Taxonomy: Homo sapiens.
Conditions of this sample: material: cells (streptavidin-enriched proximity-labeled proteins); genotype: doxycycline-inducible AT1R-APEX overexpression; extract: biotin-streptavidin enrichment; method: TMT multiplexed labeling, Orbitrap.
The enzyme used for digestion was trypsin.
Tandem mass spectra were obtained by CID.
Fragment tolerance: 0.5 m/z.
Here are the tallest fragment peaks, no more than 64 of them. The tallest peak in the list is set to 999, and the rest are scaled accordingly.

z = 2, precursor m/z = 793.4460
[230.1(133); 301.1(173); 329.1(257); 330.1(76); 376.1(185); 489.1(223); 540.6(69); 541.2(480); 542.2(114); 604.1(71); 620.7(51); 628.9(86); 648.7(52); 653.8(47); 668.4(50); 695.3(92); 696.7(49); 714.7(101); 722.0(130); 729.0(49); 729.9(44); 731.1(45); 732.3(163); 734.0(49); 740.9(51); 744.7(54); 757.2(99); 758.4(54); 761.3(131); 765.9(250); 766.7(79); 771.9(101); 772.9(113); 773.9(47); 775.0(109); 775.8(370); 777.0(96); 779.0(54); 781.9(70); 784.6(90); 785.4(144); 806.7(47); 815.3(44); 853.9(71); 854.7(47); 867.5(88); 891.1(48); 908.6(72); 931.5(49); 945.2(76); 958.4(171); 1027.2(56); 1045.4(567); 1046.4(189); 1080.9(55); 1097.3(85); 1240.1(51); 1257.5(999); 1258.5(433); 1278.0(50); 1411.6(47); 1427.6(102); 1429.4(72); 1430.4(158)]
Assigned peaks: 376.1 y1 +K[+229.1629], 489.1 y2 +L, 732.3 y4 +NE, 958.4 y6 +PE, 1045.4 y7 +S, 1257.5 y9 +PD, 329.1 b1 +[+229.1629]-V, 541.2 b3 +PD, 1097.3 b8, 301.1 a1, 784.6 p-H2O++, 542.2 b3 13C, 1046.4 y7 13C, 1258.5 y9 13C
Top candidate: [+229.1629]-VPDSPENELK[+229.1629] (99%)
Chemical formula: C64[13C]8H118N14[15N]2O23
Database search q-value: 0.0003
Taxon: Homo sapiens
Observed mass: 1584.877 Da
Order taken from the database: P2-D3, P5-E6, N7-E8